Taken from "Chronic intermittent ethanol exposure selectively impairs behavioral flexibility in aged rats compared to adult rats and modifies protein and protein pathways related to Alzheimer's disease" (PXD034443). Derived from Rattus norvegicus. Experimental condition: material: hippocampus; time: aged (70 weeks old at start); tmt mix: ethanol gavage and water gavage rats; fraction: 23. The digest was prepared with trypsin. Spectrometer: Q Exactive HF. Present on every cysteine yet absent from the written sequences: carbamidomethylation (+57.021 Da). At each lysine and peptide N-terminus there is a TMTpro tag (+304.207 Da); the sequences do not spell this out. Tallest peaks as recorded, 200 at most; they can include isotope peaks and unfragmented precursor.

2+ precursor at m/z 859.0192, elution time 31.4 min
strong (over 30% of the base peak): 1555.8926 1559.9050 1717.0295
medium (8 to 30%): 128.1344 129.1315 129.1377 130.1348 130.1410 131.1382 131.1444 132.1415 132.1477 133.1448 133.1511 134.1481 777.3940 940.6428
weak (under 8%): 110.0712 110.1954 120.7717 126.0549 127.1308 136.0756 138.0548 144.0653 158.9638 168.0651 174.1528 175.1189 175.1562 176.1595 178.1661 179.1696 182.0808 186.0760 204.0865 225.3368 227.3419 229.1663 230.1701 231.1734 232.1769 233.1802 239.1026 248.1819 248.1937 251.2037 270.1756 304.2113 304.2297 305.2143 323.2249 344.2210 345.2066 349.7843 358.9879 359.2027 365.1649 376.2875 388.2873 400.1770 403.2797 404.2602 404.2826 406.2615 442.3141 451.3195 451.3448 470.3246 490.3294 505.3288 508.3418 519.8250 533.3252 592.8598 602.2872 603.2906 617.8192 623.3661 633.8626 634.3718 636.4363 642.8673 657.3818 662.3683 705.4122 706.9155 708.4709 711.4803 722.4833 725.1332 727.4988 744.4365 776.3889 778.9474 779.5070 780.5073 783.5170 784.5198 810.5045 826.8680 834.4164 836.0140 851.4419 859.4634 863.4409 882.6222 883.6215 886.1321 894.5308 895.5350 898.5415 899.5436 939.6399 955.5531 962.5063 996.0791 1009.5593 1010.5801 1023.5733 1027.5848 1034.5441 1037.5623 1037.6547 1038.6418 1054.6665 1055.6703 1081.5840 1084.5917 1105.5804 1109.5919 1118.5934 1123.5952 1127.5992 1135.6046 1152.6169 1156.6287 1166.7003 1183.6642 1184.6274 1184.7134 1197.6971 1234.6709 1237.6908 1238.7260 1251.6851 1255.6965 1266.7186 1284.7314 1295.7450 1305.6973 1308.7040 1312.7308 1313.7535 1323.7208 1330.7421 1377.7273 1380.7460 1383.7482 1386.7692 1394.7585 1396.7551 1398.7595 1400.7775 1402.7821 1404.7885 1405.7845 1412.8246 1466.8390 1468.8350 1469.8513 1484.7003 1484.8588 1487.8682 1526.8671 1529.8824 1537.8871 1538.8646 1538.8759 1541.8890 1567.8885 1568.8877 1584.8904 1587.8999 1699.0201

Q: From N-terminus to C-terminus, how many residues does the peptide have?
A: 7 residues in total.

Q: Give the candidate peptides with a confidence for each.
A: VEEDGKK
Estimated confidence: confident, 99%

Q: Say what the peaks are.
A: reporter ion 127.1308, reporter ion 128.1344, reporter ion 129.1315, reporter ion 129.1377, reporter ion 130.1348, reporter ion 130.1410, reporter ion 131.1382, reporter ion 131.1444, reporter ion 132.1415, reporter ion 132.1477, reporter ion 133.1448, reporter ion 133.1511, reporter ion 134.1481, cleaved tag 305.2143, a1 376.2875, b1 404.2826, y1 451.3195, a2 505.3288, y4-NH3^2 519.8250, b2 533.3252, y5^2 592.8598, b6^2 633.8626, y6^2 657.3818, b3 662.3683, b4 777.3940, b5 834.4164, y2 883.6215, y3 940.6428, y4-H2O 1037.6547, y4-NH3 1038.6418, y4 1055.6703, y5-H2O 1166.7003, y5 1184.7134, a6 1238.7260, b6 1266.7186, y6-H2O 1295.7450, y6 1313.7535, precursor 1717.0295

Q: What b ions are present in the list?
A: b1, b2, b3, b4, b5 and b6.